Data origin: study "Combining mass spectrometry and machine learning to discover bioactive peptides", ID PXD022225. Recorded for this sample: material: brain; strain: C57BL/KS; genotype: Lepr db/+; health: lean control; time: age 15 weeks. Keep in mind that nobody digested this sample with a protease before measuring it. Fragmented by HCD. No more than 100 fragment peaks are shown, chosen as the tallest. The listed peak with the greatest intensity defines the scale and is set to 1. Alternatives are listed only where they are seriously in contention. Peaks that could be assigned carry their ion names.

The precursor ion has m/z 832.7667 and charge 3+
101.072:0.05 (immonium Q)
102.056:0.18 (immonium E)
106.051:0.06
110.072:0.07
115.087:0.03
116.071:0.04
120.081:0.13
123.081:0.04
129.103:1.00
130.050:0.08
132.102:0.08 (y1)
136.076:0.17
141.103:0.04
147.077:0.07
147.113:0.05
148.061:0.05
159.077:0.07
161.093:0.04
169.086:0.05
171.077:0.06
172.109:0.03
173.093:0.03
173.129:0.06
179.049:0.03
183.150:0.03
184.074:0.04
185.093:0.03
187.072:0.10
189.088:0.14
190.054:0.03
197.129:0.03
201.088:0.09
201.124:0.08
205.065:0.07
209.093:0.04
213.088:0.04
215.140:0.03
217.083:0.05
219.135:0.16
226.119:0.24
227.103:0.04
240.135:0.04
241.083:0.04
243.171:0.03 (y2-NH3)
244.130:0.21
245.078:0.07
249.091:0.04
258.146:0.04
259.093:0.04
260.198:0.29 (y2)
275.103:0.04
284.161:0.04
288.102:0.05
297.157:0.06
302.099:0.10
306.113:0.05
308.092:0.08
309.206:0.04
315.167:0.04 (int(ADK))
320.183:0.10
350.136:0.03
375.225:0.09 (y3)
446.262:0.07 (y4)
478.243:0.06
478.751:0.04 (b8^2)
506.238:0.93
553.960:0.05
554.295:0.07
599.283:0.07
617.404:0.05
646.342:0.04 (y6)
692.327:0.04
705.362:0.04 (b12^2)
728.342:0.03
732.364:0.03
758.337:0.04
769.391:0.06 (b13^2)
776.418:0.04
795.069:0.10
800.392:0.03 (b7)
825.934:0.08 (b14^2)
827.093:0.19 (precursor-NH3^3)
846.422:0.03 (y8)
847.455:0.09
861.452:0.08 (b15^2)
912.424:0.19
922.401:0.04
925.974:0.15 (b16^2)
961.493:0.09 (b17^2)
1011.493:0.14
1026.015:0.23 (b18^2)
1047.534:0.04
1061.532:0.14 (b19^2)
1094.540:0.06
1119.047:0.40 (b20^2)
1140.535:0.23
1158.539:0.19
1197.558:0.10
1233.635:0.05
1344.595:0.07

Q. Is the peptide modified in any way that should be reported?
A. Modifications to report: none.

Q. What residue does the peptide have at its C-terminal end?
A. Leucine or isoleucine, L/I.

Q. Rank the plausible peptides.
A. NRELSAERPLNEQIAEAEADKI (0.99)

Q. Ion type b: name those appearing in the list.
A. b7, b8, b12, b13, b14, b15, b16, b17, b18, b19 and b20.

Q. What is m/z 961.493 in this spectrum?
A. At m/z 961.493 the ion is b17^2, which denotes the first 17 residues (NRELSAERPLNEQIAEA), charge 2+.

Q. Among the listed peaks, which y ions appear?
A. y1, y2, y3, y4, y6 and y8.

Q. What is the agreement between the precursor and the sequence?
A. Theoretical m/z = 832.7611, thus error = +6.7 ppm.